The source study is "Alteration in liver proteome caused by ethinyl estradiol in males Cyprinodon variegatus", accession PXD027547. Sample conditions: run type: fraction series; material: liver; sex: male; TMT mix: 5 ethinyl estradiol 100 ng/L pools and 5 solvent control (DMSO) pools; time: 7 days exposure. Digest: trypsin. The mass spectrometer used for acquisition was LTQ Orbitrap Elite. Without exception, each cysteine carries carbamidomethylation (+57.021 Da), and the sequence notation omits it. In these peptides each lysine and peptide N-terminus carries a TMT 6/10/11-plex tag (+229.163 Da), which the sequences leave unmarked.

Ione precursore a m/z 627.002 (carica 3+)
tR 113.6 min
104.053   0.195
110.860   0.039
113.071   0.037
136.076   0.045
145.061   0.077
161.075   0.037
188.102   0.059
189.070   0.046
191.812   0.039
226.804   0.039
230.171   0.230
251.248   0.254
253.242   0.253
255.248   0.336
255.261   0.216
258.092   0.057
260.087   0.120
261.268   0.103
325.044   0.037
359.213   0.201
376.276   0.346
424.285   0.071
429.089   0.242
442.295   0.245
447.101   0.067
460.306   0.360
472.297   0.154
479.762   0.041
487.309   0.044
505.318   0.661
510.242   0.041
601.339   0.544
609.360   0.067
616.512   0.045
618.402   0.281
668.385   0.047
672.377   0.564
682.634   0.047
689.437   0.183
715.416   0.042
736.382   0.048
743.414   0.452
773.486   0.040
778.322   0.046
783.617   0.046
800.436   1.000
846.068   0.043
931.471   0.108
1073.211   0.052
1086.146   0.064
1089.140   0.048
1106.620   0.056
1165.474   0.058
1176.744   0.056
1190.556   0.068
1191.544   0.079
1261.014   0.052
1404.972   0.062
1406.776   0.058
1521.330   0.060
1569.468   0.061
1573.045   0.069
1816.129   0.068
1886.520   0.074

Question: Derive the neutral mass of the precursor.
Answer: 1877.984 Da, the result of (m/z minus 1.00728) times 3.

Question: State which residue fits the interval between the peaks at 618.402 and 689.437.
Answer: The residue mass of alanine (A) is 71.037, which matches the gap of 71.035.

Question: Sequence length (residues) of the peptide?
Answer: Its length is 14 residues.

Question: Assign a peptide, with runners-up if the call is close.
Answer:
* ELEAAGMSGDALEK [almost certain]

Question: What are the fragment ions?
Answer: {"376.276": "y1", "505.318": "y2", "618.402": "y3", "689.437": "y4", "359.213": "b1", "472.297": "b2", "601.339": "b3", "672.377": "b4", "743.414": "b5", "800.436": "b6", "931.471": "b7", "1190.556": "b10", "487.309": "y2-H2O", "715.416": "a5", "145.061": "SG internal", "161.075": "GM-CO internal", "189.070": "GM internal", "260.087": "SGD internal", "104.053": "imm(M)", "230.171": "whole tag"}

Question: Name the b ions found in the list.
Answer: b1, b2, b3, b4, b5, b6, b7 and b10.

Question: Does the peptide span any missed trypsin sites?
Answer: No.

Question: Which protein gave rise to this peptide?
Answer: Glucose-6-phosphate isomerase (A0A3Q2G2P3), residues 447 to 460.